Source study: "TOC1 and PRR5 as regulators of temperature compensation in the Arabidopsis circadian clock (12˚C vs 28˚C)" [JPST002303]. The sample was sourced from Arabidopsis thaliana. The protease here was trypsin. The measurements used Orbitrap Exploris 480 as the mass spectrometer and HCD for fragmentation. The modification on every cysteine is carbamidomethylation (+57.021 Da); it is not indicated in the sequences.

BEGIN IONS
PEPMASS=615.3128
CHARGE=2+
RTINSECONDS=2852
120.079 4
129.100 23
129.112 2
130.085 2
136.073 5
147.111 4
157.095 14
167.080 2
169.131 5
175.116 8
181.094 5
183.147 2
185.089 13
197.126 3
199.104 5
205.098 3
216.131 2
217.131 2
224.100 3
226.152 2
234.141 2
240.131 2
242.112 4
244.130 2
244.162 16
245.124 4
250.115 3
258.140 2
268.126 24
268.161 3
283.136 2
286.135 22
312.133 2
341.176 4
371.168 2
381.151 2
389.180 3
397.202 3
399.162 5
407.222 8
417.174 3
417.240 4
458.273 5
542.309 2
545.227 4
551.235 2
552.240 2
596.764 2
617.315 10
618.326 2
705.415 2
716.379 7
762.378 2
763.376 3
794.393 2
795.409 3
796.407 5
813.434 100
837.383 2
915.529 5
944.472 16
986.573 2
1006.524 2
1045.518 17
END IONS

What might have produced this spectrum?
1. SPTMPVAELER: 99%

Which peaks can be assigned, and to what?
y1 = 175.116 | y3 = 417.240 | y5 = 617.315 | y6 = 716.379 | y7 = 813.434 | y7²⁺ = 407.222 | y8 = 944.472 | y9 = 1045.518 | b2 = 185.089 | b3 = 286.135 | b4 = 417.174 | y7-NH3 = 796.407 | b2-H2O = 167.080 | b3-H2O = 268.126 | b4-H2O = 399.162 | a2 = 157.095 | a3 = 258.140 | a4 = 389.180 | int. PV-CO = 169.131 | int. PT-H2O = 181.094 | int. PV = 197.126 | int. PT = 199.104 | int. PVA = 268.161 | int. PVAE = 397.202 | imm R = 129.112

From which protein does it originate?
Protein TRANSPARENT TESTA GLABRA 1 (TTG1, Q9XGN1), residues 252 to 262; it is shared, with other genes numbering 1.

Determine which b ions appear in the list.
b2, b3 and b4.

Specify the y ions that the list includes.
y1, y3, y5, y6, y7, y8 and y9.